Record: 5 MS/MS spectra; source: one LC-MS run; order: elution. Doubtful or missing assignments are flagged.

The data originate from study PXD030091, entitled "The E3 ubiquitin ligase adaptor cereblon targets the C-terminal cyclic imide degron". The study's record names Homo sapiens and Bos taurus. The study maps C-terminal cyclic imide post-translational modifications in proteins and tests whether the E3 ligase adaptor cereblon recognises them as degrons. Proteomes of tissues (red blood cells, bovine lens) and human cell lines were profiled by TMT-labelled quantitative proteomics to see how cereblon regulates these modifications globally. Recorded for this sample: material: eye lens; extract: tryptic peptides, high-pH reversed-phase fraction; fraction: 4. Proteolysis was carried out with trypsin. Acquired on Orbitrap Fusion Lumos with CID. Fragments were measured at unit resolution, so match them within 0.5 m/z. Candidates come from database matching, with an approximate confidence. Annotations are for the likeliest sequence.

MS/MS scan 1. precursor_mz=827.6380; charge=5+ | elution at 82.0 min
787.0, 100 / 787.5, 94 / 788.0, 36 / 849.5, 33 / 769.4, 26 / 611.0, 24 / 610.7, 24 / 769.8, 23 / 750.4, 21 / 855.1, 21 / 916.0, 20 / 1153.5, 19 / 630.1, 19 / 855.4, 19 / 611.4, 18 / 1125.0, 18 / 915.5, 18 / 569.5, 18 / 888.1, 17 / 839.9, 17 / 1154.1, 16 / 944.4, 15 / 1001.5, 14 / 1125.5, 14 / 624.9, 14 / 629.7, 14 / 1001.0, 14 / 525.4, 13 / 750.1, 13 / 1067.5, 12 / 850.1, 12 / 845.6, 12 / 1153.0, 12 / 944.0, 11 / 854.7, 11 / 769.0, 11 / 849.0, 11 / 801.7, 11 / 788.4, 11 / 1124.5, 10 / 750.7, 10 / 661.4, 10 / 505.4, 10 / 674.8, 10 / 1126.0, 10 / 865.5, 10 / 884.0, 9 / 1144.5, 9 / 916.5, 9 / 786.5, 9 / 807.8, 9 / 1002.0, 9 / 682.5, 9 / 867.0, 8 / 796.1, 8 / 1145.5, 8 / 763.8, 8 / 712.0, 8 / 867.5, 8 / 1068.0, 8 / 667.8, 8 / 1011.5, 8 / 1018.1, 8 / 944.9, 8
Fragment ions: y2 at 505.4, y4 at 661.4, y10++ at 787.0, b3 at 569.5, b5 at 845.6, b16++ at 1067.5
Matches:
1) [+229.1629]-IIIFEQENFQGHSHE[-18.0106]LNGPC[+57.0215]PNLK[+229.1629]ETGVEK[+229.1629] | 0.20
2) [+229.1629]-IIIFEQENFQGHS[-18.0106]HELNGPC[+57.0215]PNLK[+229.1629]ETGVEK[+229.1629] | 0.10
3) [+229.1629]-IIIFEQE[-18.0106]NFQGHSHELNGPC[+57.0215]PNLK[+229.1629]ETGVEK[+229.1629] | 0.10
The fragments leave the site open.

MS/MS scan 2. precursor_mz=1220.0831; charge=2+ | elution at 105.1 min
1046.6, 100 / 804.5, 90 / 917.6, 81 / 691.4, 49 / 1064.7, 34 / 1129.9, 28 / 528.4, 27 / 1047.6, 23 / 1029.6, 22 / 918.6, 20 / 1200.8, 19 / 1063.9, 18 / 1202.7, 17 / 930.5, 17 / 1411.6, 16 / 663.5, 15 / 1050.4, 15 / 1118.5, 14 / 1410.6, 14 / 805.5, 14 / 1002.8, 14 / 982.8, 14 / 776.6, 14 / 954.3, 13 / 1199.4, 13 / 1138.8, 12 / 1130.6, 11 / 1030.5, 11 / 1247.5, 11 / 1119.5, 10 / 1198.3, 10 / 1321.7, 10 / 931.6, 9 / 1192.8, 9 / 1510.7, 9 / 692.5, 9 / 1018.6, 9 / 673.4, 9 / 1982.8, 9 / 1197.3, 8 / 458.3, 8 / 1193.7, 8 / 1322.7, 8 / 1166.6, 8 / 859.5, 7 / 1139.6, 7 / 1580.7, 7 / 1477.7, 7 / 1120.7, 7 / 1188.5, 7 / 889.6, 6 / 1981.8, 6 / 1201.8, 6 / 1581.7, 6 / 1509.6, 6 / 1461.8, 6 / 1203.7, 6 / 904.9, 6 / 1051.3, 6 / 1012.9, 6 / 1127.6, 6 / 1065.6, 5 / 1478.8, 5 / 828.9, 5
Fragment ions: y9 at 1118.5, y10 at 1247.5, y11 at 1410.6, y12 at 1509.6, y13 at 1580.7, y17 at 1981.8, b2 at 458.3, b5 at 673.4, b6 at 859.5, b7 at 930.5, b8 at 1029.6, b9 at 1192.8, b10 at 1321.7, b11 at 1477.7, b18++ at 1129.9, b15++ or y16-H2O++ at 954.3, b7 13C at 931.6, b8 13C at 1030.5, y9 13C at 1119.5, b9 13C at 1193.7, b10 13C at 1322.7, y11 13C at 1411.6, b11 13C at 1478.8, y13 13C at 1581.7, y17 13C at 1982.8
Matches:
1) [+229.1629]-VEGGTWAVYERPNFAGYMY | 0.99
Modified residues: a TMT 6/10/11-plex tag on the N-terminus; Explained intensity: 27%; Residues whose order the peaks leave open: V1-E2, G3-T5, P12-M18

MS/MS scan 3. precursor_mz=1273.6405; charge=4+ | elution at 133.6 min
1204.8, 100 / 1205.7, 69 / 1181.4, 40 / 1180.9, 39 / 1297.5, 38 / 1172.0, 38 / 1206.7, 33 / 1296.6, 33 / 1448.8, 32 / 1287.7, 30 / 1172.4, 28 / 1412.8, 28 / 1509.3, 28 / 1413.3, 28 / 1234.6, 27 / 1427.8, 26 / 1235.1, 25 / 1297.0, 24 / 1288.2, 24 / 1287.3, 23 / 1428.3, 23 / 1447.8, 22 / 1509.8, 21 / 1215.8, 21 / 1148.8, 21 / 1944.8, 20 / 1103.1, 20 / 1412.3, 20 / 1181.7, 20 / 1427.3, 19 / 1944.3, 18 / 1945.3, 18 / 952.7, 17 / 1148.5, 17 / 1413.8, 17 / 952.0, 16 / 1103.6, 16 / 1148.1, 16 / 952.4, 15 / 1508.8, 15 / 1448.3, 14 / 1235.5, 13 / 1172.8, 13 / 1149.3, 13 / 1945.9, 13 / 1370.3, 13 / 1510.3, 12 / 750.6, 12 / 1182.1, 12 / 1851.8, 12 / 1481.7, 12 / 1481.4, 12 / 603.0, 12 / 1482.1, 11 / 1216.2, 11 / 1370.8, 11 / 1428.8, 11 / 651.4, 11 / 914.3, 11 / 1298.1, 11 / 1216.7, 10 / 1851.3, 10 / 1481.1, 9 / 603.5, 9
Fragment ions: y4 at 651.4, y5 at 750.6, y9 at 1204.8, y9++ at 603.0, y11 at 1447.8, y20++ at 1235.1, b19+++ at 952.0, b20++ at 1508.8, b24+++ at 1148.1, b25+++ at 1172.0, b27++ at 1851.3, b28++ at 1944.3, b28+++ at 1296.6, b33+++ at 1481.1, y9 13C at 1205.7
Matches:
1) [+229.1629]-ITIFEK[+229.1629]ENFIGRQWEIC[+57.0215]DDYPSLQAMGWPNNEVGSMK[+229.1629] via the M+1 peak | 0.30
2) [+229.1629]-ITIFEK[+229.1629]EN[+0.9840]FIGRQWEIC[+57.0215]DDYPSLQAMGWPNNEVGSMK[+229.1629] | 0.25
3) [+229.1629]-ITIFEK[+229.1629]ENFIGRQ[+0.9840]WEIC[+57.0215]DDYPSLQAMGWPNNEVGSMK[+229.1629] | 0.15

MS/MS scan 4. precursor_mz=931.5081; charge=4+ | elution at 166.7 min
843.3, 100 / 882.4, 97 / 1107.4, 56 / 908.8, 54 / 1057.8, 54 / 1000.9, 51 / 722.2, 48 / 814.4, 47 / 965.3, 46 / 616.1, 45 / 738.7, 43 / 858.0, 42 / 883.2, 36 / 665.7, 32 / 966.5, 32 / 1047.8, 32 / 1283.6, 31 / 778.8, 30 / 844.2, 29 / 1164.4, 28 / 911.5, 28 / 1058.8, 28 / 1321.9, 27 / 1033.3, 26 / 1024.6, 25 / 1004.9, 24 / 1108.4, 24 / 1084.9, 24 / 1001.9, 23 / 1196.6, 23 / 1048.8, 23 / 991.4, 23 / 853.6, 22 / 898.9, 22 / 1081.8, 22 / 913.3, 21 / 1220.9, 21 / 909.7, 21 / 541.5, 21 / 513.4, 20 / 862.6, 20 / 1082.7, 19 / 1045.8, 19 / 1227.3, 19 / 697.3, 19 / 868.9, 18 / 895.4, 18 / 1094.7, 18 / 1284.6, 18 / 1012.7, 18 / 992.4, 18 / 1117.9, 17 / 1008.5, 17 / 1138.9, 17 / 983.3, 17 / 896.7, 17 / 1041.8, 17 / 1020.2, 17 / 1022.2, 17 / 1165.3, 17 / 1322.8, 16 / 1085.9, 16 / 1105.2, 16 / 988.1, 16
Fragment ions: y5 at 513.4, y10 at 1081.8, y10++ at 541.5, y11 at 1196.6, y12 at 1283.6, y16++ at 862.6, y19++ at 1020.2, y20++ at 1084.9, b8++ at 616.1, b9++ at 665.7, b10++ at 722.2, b11++ at 778.8, b12++ at 843.3, b13++ at 908.8, b14++ at 965.3, b15++ at 1000.9, b16++ at 1057.8, b17++ at 1107.4, b18++ at 1164.4, b19++ at 1220.9, b21++ at 1321.9, y8 or y16-H2O++ at 853.6, y12 13C at 1284.6
Matches:
1) [+229.1629]-SVGEK[+229.1629]GVDVIIEMLANVNLSN[+0.9840]DLNLLSHGGR | 0.90
Modified residues: a TMT 6/10/11-plex tag on the N-terminus, a TMT 6/10/11-plex tag on K5 and deamidation on N21; Explained intensity: 44%; From protein: Zeta-crystallin (CRYZ, O97764); Residues whose order the peaks leave open: S1-D8, D22-L26, S27-R31

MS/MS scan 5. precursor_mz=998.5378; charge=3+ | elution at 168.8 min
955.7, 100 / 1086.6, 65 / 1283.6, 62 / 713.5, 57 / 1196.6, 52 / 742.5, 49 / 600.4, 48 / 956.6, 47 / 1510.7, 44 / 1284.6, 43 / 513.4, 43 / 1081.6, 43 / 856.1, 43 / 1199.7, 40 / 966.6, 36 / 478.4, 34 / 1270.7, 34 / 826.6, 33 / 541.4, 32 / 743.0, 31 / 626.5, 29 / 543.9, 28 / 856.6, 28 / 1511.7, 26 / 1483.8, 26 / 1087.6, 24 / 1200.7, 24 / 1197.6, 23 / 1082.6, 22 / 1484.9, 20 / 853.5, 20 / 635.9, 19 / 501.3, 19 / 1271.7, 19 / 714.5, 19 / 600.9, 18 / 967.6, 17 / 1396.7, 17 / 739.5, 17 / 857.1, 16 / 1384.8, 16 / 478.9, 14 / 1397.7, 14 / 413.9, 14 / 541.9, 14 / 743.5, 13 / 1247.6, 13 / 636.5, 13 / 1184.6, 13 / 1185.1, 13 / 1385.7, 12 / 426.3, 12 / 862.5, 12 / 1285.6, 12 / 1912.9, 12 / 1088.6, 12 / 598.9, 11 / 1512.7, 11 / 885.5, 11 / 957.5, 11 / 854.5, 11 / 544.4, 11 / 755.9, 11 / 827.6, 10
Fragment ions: y4 at 426.3, y5 at 513.4, y6 at 626.5, y7 at 739.5, y8 at 853.5, y9 at 966.6, y10 at 1081.6, y10++ at 541.4, y11 at 1196.6, y11++ at 598.9, y12 at 1283.6, y13 at 1396.7, y14 at 1510.7, y14++ at 755.9, y16++ at 862.5, y23++ at 1247.6, b3 at 501.3, b4 at 600.4, b5 at 713.5, b6 at 826.6, b6++ at 413.9, b7 at 955.7, b7++ at 478.4, b8 at 1086.6, b8++ at 543.9, b9 at 1199.7, b10 at 1270.7, b10++ at 635.9, b11 at 1384.8, b12 at 1483.8, b12++ at 742.5, b14++ at 856.1, b16 at 1912.9, b20++ at 1184.6, b5 13C at 714.5, b6 13C at 827.6, y8 13C at 854.5, b7 13C at 956.6, y9 13C at 967.6, y10 13C at 1082.6, b8 13C at 1087.6, b9 13C at 1200.7, b10 13C at 1271.7, y12 13C at 1284.6, b11 13C at 1385.7, y13 13C at 1397.7, b12 13C at 1484.9, y14 13C at 1511.7
Matches:
1) [+229.1629]-GVDVIIEMLANVNLSN[+0.9840]DLNLLSHGGR | 0.90
2) [+229.1629]-GVDVIIEMLANVNLSNDLN[+0.9840]LLSHGGR | 0.05
The fragments leave the site open.
Modified residues: a TMT 6/10/11-plex tag on the N-terminus and deamidation on N16; Explained intensity: 85%; From protein: Zeta-crystallin (CRYZ, O97764); Residues whose order the peaks leave open: G1-D3, H23-R26